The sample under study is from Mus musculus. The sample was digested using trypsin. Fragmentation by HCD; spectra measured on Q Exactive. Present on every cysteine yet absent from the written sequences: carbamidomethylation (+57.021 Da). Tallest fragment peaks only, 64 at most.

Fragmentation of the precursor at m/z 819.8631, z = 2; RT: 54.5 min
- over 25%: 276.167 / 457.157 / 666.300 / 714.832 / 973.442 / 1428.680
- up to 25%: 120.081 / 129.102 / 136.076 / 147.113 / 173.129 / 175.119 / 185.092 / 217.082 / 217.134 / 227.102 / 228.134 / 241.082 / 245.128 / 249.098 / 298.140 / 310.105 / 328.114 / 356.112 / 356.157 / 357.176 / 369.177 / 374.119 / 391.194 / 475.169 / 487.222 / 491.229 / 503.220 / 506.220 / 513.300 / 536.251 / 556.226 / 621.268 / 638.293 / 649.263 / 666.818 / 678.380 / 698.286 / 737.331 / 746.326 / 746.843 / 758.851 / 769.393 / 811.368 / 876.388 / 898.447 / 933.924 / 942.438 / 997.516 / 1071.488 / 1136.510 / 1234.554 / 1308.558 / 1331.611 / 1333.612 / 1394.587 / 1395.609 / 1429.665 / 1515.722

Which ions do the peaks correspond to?
y1 = 175.119 | y2 = 276.167 | y3 = 391.194 | y4 = 506.220 | y7 = 876.388 | y8 = 973.442 | y8++ = 487.222 | y9 = 1136.510 | y12 = 1394.587 | y13++ = 746.326 | b2 = 245.128 | b5 = 503.220 | y13-H2O++ = 737.331 | b6-NH3 = 649.263 | a2 = 217.134 | int(PSGN) = 356.157 | int(PPCLDD) = 698.286 | imm F = 120.081 | imm Y = 136.076

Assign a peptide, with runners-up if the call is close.
FPSGNYPPCLDDTR (confidence 99%)

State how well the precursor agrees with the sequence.
Calculation gives m/z 819.8645, hence an error of -1.7 ppm.

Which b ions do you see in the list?
b2 and b5.